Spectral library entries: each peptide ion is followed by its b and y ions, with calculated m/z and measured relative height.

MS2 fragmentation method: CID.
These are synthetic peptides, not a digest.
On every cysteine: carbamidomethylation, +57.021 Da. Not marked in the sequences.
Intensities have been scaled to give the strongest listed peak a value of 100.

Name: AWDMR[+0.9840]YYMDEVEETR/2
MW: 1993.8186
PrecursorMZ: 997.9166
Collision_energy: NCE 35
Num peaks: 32
373.151 24 b3
405.209 17 y3
504.191 10 b4
504.719 2 y8^2+
534.252 51 y4
633.320 25 y5
661.276 12 b5
667.782 5 y10^2+
746.325 2 y11^2+
762.363 34 y6
795.816 5 b12^2+
811.845 8 y12^2+
824.340 15 b6
860.337 5 b13^2+
869.358 6 y13^2+
877.390 57 y7
910.861 2 b14^2+
962.398 4 y14^2+
987.403 9 b7
1008.430 53 y8
1118.443 13 b8
1171.494 80 y9
1233.470 9 b9
1334.557 100 y10
1362.513 8 b10
1461.581 22 b11
1491.642 15 y11
1590.624 11 b12
1622.682 4 y12
1719.667 9 b13
1737.709 5 y13
1820.714 4 b14

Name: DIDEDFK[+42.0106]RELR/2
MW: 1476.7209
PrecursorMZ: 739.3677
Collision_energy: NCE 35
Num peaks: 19
229.118 1 b2
288.203 30 y2
344.145 2 b3
372.230 1 y5^2+
417.246 5 y3
445.764 80 y6^2+
473.188 1 b4
503.277 17 y7^2+
531.249 2 b8^2+
567.799 88 y8^2+
573.347 2 y4
588.215 2 b5
595.770 1 b9^2+
625.312 8 y9^2+
681.854 100 y10^2+
890.521 2 y6
1061.490 5 b8
1190.532 36 b9
1303.616 11 b10

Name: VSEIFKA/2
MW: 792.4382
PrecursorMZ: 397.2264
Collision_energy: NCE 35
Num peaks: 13
187.108 43 b2
218.150 7 y2
304.176 5 y5^2+
316.150 11 b3
347.692 2 y6^2+
352.703 68 b6^2+
365.218 25 y3
429.234 9 b4
478.302 34 y4
576.303 20 b5
607.345 100 y5
694.377 40 y6
704.398 21 b6

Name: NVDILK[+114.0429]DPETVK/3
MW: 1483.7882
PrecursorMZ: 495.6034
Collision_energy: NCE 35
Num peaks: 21
214.119 13 b2
287.166 9 y5^2+
329.146 3 b3
344.679 2 y6^2+
347.229 2 y3
399.229 4 b6^2+
442.230 5 b4
456.743 11 b7^2+
465.748 13 y7^2+
476.271 10 y4
522.290 15 y8^2+
555.314 6 b5
573.324 22 y5
578.832 9 y9^2+
620.314 2 b10^2+
636.346 100 y10^2+
669.849 2 b11^2+
685.880 7 y11^2+
688.351 17 y6
912.479 2 b7
930.489 1 y7

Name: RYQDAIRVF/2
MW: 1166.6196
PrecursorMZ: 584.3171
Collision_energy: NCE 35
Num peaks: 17
265.155 3 y2
303.192 2 y5^2+
374.193 1 b6^2+
421.256 4 y3
448.230 4 b3
452.243 44 b7^2+
501.778 16 b8^2+
506.267 4 y8^2+
534.340 3 y4
563.257 100 b4
605.377 86 y5
634.294 13 b5
720.404 3 y6
747.378 9 b6
848.462 4 y7
1002.548 2 b8
1011.526 7 y8

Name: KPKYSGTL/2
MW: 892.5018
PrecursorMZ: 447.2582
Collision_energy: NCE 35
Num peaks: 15
132.102 4 y1
226.155 20 b2
233.150 11 y2
290.171 2 y3
354.250 8 b3
377.203 3 y4
381.711 26 b7^2+
383.211 14 y7^2+
517.313 7 b4
540.266 7 y5
604.345 4 b5
661.367 12 b6
668.361 20 y6
762.414 21 b7
765.414 100 y7

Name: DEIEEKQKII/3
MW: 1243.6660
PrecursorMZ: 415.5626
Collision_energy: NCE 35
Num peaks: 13
132.102 1 y1
187.144 1 y3^2+
245.186 13 y2
315.221 2 y5^2+
358.161 4 b3
373.281 1 y3
379.742 9 y6^2+
444.263 9 y7^2+
487.203 4 b4
500.751 2 b8^2+
501.340 100 y4
557.293 6 b9^2+
565.327 3 y9^2+

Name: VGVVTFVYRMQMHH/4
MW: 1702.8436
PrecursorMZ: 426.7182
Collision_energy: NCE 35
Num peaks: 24
156.077 3 y1
157.097 3 b2
184.750 2 y4^3+
256.166 3 b3
293.136 7 y2
334.818 6 y7^3+
342.141 1 y5^2+
355.234 3 b4
367.841 30 y8^3+
416.864 11 y9^3+
420.192 2 y6^2+
450.546 3 y10^3+
456.282 5 b5
483.569 7 y11^3+
501.723 100 y7^2+
511.295 4 b9^2+
516.932 10 b13^3+
535.599 11 y13^3+
551.258 66 y8^2+
552.235 14 y4
603.350 19 b6
624.792 21 y9^2+
675.316 9 y10^2+
724.850 2 y11^2+

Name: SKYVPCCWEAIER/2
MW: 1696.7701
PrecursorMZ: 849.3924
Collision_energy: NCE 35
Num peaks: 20
379.198 5 b3
417.246 1 y3
478.266 24 b4
488.283 2 y4
541.233 1 b8^2+
610.763 9 y9^2+
617.325 1 y5
660.297 4 y10^2+
697.815 1 b11^2+
735.349 1 b6
803.405 4 y6
805.876 5 y12^2+
963.435 3 y7
1123.466 3 y8
1210.502 2 b9
1220.519 100 y9
1281.539 1 b10
1319.587 8 y10
1482.650 6 y11
1523.666 3 b12

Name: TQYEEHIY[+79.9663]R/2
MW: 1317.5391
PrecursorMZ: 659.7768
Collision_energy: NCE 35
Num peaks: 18
230.114 9 b2
334.649 1 y4^2+
393.177 6 b3
399.171 3 y5^2+
418.149 18 y2
463.692 1 y6^2+
522.219 5 b4
531.233 15 y3
545.224 94 y7^2+
609.253 2 y8^2+
651.262 100 b5
668.292 18 y4
788.321 7 b6
797.334 7 y5
901.405 8 b7
926.377 12 y6
1089.440 34 y7
1144.435 4 b8

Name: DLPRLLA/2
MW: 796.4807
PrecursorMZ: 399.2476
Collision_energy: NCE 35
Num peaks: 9
229.118 37 b2
285.192 20 y5^2+
326.171 2 b3
341.734 5 y6^2+
354.724 29 b6^2+
472.324 1 y4
569.377 100 y5
595.356 3 b5
708.440 8 b6

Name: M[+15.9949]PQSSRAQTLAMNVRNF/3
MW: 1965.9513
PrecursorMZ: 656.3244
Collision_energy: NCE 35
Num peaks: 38
245.095 9 b2
280.129 7 y2
325.174 2 y5^2+
373.154 9 b3
390.695 4 y6^2+
426.213 5 y7^2+
436.230 30 y3
451.711 14 b8^2+
460.186 7 b4
482.755 5 y8^2+
502.235 19 b9^2+
533.279 7 y9^2+
535.299 28 y4
547.218 5 b5
558.777 30 b10^2+
594.296 67 b11^2+
597.308 11 y10^2+
632.827 28 y11^2+
649.342 32 y5
703.319 4 b6
710.878 7 y12^2+
716.837 12 b13^2+
754.394 30 y13^2+
766.371 25 b14^2+
774.356 12 b7
780.382 63 y6
797.910 100 y14^2+
844.422 35 b15^2+
851.419 81 y7
861.939 86 y15^2+
901.443 46 b16^2+
902.415 32 b8
910.465 49 y16^2+
964.503 14 y8
1003.463 7 b9
1065.551 9 y9
1116.547 4 b10
1187.584 2 b11